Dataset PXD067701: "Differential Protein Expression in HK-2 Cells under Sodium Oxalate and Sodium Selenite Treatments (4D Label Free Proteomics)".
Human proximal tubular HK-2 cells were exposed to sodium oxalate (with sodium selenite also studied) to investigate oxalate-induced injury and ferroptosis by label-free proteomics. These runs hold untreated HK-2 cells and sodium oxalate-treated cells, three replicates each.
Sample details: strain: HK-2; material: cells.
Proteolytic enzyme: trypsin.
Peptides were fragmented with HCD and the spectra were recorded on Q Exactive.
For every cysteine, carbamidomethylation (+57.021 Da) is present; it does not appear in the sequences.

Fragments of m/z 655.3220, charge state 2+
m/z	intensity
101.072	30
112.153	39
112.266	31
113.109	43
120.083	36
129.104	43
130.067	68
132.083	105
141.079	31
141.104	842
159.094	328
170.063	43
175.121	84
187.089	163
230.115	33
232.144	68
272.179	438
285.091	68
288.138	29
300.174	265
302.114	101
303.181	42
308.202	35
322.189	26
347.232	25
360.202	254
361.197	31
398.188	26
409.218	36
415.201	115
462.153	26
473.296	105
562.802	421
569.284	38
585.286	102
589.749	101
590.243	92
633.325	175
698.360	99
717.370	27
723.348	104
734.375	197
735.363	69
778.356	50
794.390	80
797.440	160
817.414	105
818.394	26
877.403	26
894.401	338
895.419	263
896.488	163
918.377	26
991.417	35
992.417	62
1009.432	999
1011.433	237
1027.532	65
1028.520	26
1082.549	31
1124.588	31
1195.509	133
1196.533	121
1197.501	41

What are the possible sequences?
IWDTAGQESFR (very strong, 99%)

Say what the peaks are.
101.072  immonium Q
120.083  immonium F
159.094  immonium W
175.121  y1
230.115  internal-TAG
272.179  a2
300.174  b2
322.189  y2
409.218  y3
415.201  b3
569.284  b5-H2O
723.348  y6
794.390  y7
877.403  y8-H2O
895.419  y8
1196.533  y10

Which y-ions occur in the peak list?
y1, y2, y3, y6, y7, y8 and y10.